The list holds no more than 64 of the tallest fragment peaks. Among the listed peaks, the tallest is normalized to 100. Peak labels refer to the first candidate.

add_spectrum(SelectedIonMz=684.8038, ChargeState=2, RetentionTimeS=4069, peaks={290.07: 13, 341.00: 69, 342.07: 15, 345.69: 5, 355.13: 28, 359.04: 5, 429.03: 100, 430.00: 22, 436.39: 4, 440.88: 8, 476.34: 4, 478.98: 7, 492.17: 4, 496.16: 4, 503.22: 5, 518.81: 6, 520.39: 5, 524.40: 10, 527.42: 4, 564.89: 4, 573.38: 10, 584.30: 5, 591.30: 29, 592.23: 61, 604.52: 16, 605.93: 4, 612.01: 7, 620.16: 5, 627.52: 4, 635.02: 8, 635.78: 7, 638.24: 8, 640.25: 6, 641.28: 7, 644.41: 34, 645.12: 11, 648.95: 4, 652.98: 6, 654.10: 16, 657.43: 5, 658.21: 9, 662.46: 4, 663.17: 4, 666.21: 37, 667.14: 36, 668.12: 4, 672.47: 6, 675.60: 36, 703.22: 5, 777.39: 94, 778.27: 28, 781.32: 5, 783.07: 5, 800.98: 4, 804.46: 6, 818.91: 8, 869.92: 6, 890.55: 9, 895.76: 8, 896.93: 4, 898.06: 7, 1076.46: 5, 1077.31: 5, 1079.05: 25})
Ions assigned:
290.07	y_2 +DR
476.34	y_3 +W
591.30	y_4 +D
777.39	y_5 +W
890.55	y_6 +I
1076.46	y_7 +W
592.23	b_4
675.60	prec-H2O 2+
Possible identities:
1. [Formyl]-TYWIWDWDR | probable, 90%
Monoisotopic mass: 1367.5935 Da
Mass error: -0.3 ppm
Cleavages seen: 6 of 8
Residues the ladder does not order: T1-Y2, D8-R9

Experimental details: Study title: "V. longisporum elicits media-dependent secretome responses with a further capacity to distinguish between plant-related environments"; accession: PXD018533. Derived from Verticillium longisporum. Protein digestion was performed with trypsin. Acquired on LTQ Orbitrap Velos with CID. Fragments were measured at unit resolution, so match them within 0.5 m/z.